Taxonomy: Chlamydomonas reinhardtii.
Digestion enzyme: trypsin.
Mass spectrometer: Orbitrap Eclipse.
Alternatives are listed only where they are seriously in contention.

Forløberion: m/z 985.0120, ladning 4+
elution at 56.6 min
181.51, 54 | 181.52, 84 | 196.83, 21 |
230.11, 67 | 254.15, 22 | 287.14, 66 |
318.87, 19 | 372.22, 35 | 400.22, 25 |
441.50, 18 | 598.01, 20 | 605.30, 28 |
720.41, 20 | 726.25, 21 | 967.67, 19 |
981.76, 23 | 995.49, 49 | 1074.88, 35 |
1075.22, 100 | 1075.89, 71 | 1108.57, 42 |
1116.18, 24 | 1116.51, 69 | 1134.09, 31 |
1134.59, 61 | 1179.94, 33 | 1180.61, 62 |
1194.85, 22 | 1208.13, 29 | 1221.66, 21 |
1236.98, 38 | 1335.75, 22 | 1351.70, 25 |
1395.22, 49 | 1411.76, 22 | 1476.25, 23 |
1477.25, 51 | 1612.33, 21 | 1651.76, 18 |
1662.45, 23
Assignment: TQGITTLGTIYSSSLFPGRAPEGHMLLLNYIGGTTNR
Estimated confidence: fairly confident, 90%
Modifications: none | Molecular formula: C174H278N48O54S | Intensity explained: 41% | From protein: Protoporphyrinogen oxidase (Ppx1, Q9T0P9) | Position in protein: 422-458 | Organism: Chlamydomonas reinhardtii
Marked peaks:
230.11 → b2+
287.14 → b3+
372.22 → a4+
400.22 → b4+
605.30 → y6+
995.49 → y9+
1074.88 → y30+++
1075.22 → y30+++ isotope
1108.57 → y10+
1134.09 → y21++
1134.59 → y21++ isotope
1179.94 → y33+++
1221.66 → y11+
1476.25 → y27++